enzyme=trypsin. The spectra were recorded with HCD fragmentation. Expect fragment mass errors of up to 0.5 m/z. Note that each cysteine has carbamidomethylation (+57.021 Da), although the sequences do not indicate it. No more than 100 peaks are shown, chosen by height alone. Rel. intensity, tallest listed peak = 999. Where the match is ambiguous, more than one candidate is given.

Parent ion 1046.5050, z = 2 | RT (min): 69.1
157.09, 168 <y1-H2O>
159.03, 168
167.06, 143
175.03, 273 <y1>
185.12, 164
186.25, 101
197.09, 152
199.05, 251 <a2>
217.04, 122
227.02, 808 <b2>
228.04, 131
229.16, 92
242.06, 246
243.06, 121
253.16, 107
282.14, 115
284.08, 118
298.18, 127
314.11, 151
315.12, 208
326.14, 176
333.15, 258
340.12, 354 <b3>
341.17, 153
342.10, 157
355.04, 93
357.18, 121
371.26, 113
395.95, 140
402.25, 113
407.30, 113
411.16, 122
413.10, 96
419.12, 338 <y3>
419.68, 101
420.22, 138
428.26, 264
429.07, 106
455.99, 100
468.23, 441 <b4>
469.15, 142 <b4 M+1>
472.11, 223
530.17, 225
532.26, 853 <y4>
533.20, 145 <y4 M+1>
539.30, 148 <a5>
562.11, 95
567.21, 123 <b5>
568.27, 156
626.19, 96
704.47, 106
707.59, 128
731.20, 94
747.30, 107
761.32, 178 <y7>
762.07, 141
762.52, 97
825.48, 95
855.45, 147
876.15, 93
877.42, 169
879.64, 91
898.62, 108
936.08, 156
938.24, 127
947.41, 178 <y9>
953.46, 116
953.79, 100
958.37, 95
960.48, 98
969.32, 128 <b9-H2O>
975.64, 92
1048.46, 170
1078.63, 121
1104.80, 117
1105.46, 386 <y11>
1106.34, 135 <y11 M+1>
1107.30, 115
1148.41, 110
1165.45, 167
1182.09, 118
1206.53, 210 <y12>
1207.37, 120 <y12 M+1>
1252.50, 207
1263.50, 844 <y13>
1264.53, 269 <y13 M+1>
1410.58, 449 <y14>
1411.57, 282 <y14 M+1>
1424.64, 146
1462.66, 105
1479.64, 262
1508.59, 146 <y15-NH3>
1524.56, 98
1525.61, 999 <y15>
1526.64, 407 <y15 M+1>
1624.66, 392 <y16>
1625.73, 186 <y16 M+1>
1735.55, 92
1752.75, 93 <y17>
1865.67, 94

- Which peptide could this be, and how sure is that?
  PELQVDFGTGTGEGGDIPFR
Certainty: 0.99
Alternative assignments: nothing close

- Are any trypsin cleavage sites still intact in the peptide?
  None present.

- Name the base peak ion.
  m/z 1525.61 is y15: the last 15 residues (DFGTGTGEGGDIPFR), charge 1+.

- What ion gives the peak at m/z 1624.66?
  That peak, m/z 1624.66, is y16: the last 16 residues (VDFGTGTGEGGDIPFR), charge 1+.

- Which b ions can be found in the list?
  b2, b3, b4 and b5.